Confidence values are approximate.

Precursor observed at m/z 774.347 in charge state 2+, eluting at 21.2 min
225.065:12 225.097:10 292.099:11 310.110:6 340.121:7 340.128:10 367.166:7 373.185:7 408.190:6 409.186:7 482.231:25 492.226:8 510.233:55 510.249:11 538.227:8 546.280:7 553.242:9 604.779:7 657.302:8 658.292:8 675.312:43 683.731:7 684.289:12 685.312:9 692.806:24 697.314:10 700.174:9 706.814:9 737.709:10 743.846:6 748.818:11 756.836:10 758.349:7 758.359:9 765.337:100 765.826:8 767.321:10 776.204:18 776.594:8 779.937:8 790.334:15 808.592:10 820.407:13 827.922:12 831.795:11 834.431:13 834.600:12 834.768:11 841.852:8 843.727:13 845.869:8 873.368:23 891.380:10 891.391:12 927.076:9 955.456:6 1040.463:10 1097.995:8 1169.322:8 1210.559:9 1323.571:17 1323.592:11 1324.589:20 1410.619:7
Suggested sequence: HSDGIFTDSYSRY
Est. probability: 99%
Molecular formula: C68H94N18O24
Monoisotopic mass: 1546.6688 Da
Share of listed intensity explained: 42%
Source protein: Pituitary adenylate cyclase-activating polypeptide (Adcyap1, O70176)
Location: 131-143
Organism: Mus musculus
Interpreted peaks:
* 675.31 = y5
* 790.33 = y6
* 891.38 = y7
* 604.78 = y10^2+
* 1323.59 = y11
* 1410.62 = y12
* 225.10 = b2
* 340.13 = b3
* 510.23 = b5
* 657.30 = b6
* 758.35 = b7
* 873.37 = b8
* 408.19 = y3-NH3
* 658.29 = y5-NH3
* 492.23 = b5-H2O
* 553.24 = b10-H2O^2+
* 765.34 = prec-H2O^2+
* 765.83 = prec-NH3^2+

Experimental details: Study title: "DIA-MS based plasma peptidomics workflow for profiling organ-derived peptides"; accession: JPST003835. The sample is from Mus musculus. Conditions of this sample: material: cerebellum; extract: endogenous peptide extract. No protease digestion was performed before the peptides were measured. The instrument was timsTOF HT.